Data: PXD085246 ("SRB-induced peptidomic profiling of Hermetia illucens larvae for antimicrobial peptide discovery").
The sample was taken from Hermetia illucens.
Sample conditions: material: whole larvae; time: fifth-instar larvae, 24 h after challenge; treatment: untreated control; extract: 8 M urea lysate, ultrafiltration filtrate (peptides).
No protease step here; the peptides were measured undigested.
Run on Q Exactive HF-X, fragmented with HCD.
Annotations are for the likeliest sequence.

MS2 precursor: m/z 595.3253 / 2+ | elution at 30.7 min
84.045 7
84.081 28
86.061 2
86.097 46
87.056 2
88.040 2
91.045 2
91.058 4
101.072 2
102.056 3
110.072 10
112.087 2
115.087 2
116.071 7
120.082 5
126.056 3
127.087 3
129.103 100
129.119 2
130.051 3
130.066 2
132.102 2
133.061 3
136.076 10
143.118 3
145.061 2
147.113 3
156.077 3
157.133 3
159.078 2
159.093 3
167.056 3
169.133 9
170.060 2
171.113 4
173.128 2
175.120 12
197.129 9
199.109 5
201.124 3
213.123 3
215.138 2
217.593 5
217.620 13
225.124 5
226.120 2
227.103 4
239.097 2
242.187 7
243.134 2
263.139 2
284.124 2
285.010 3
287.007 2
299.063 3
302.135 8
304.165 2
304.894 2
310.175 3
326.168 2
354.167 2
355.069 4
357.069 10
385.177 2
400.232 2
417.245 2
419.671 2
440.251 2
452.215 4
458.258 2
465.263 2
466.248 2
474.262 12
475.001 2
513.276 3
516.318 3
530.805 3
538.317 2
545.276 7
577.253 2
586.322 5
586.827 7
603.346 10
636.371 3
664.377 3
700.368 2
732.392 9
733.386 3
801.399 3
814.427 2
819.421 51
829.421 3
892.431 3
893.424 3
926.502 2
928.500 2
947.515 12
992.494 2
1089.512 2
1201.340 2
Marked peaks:
175.120	y1 +R
304.165	y2 +E
417.245	y3 +I
516.318	y4 +V
603.346	y5 +S
732.392	y6 +E
819.421	y7 +S
947.515	y8 +K
474.262	y8^2
530.805	y9^2 +L
130.051	b1 +(ac)-S
243.134	b2 +L
458.258	b4 +KS
225.124	b2-H2O
440.251	b4-H2O
102.056	a1
215.138	a2
586.322	prec-H2O^2
84.045	immonium E-H2O
84.081	immonium K-NH3
86.097	immonium L/I
112.087	immonium R-NH3
ID: (ac)-SLKSESVIER
Reliability: secure, 99%
Elemental formula: C50H88N14O19
Bonds covered: 9 of 9
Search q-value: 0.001
Organism: Hermetia illucens
Precursor neutral mass: 1188.636 Da
Order not shown by the fragments: none